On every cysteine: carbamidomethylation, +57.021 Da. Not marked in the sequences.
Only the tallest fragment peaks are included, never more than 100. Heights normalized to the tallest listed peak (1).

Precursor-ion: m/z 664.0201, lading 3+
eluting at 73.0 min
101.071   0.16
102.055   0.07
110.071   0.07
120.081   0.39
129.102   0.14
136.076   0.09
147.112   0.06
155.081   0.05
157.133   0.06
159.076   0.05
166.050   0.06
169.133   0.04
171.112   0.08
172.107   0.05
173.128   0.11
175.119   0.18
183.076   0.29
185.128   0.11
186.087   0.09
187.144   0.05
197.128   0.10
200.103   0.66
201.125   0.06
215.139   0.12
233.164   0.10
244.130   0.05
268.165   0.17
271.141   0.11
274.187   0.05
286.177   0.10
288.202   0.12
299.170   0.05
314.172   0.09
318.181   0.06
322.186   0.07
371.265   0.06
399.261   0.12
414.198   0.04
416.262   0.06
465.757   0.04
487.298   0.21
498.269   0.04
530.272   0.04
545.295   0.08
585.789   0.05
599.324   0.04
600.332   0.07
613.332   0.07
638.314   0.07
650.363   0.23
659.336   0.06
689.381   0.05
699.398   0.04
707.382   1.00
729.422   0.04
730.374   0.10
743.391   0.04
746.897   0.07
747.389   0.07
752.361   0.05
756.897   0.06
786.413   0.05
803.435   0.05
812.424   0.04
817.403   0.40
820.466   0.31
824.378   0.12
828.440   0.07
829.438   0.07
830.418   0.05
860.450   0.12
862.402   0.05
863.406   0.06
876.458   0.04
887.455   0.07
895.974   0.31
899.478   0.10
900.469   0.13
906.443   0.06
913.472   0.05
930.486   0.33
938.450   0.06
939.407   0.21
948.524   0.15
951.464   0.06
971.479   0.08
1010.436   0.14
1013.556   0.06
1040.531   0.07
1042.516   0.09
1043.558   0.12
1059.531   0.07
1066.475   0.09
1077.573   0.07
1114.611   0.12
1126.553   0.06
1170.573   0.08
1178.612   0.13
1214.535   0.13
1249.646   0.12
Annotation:
101.071	imm Q
102.055	imm E
136.076	imm Y
171.112	LG internal
172.107	a(2)
175.119	y(1)
183.076	b(2)-NH3
186.087	AN internal
200.103	b(2)
244.130	DK internal
271.141	b(3)
288.202	y(2)
299.170	ANL internal
414.198	ANLD internal
416.262	y(3)
487.298	y(4)
498.269	b(5)
585.789	b(11)(2+)
650.363	y(5)
689.381	y(12)(2+)
707.382	y(6)
746.897	y(13)(2+)
803.435	y(14)(2+)
812.424	b(8)
820.466	y(7)
860.450	y(15)(2+)
887.455	y(16)-NH3(2+)
895.974	y(16)(2+)
913.472	b(9)
948.524	y(8)
1042.516	b(10)
1077.573	y(9)
1170.573	b(11)
1178.612	y(10)
1249.646	y(11)
Peptide: AQANLDKATEQLGYAQLR (prob. 0.99)
Monoisotopic mass: 1989.0280 Da
Mass error: +5.3 ppm
Intensity explained: 47%
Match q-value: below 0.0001
Precursor neutral mass: 1989.038 Da
Looks chimeric with: LTALLSANPETAK, charge 2, m/z 664.88; its peaks: y(1) 147.112, b(2) 215.139, b(3) 286.177, b(4) 399.261, y(5) 545.295, y(6) 659.336, y(7) 730.374, y(8) 817.403, y(9) 930.486, y(11) 1114.611

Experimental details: Digestion of the proteins employed trypsin. These are HCD spectra acquired on Orbitrap Exploris 480.